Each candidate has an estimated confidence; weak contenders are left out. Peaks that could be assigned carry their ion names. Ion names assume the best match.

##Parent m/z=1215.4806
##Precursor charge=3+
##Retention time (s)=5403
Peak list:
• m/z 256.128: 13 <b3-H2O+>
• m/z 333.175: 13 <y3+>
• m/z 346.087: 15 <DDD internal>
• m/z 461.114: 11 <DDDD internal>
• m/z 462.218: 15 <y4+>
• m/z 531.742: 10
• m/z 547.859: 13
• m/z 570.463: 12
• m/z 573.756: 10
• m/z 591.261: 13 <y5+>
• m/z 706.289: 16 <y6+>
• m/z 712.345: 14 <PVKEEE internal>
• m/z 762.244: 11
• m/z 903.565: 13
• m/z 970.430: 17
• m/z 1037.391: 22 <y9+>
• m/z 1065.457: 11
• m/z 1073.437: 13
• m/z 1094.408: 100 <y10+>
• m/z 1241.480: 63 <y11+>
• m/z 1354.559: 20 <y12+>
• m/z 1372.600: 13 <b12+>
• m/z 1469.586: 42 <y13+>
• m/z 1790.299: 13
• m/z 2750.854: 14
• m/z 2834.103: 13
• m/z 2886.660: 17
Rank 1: SSVPVKEEEEEEDDDDDDIDLFGSDEDEEADK, probability 0.90
Modified residues: none
Formula: C147H218N34O74
Calculated mass: 3643.4341 Da
Precursor error: -3.9 ppm
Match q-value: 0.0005
Organism: Sparus aurata
Precursor neutral mass: 3643.420 Da

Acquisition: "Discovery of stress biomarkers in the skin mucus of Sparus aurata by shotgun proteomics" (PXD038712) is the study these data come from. This sample is of Sparus aurata origin. Sample conditions: material: skin mucus; treatment: hypoxia. The peptides come from proteins digested with trypsin. Acquisition was done on Q Exactive.